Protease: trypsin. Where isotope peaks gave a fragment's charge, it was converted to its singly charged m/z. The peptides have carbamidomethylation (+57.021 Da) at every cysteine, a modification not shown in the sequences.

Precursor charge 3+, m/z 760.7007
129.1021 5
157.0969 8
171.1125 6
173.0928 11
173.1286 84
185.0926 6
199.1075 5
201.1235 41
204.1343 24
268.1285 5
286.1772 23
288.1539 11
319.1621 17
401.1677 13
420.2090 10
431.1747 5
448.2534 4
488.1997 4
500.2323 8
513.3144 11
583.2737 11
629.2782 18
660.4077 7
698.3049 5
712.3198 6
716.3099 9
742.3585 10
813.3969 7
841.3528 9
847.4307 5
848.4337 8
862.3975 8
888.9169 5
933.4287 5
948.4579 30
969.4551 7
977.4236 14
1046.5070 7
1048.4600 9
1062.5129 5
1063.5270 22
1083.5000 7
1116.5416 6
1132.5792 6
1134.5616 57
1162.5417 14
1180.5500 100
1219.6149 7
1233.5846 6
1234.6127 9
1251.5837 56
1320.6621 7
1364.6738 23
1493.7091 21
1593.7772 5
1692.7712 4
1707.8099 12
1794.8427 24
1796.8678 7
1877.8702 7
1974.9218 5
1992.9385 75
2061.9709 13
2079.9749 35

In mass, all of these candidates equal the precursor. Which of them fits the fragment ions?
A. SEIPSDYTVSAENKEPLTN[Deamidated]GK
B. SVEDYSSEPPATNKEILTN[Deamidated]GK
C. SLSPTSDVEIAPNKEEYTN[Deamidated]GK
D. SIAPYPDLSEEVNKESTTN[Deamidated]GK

C fits best. Matching b and y ions: 4 for A, 4 for B, 19 for C and 6 for D.

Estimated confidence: secure, 99%
Fragment assignments: y10 = 1180.5500, a2 = 173.1286, y18 = 1992.9385, y11 = 1251.5837, b2 = 201.1235, y19 = 2079.9749, y17++ = 948.4579, y16 = 1794.8427, y2 = 204.1343, y12 = 1364.6738, y13 = 1493.7091, internal PTSDVE = 629.2782, y3 = 319.1621, y10-H2O = 1162.5417, internal PTSD = 401.1677, y19-H2O = 2061.9709, y15 = 1707.8099, b3 = 288.1539, y5 = 583.2737, y4 = 420.2090, y7 = 841.3528, internal PTSDV = 500.2323, internal SP-CO = 157.0969, y9 = 1083.5000, y17-H2O = 1877.8702, y8 = 969.4551, y11-H2O = 1233.5846, internal SP = 185.0926, y6 = 712.3198, internal PT-CO = 171.1125, y16-H2O++ = 888.9169, y18-H2O = 1974.9218, internal PT = 199.1075, y1-H2O = 129.1021, internal SDVE = 431.1747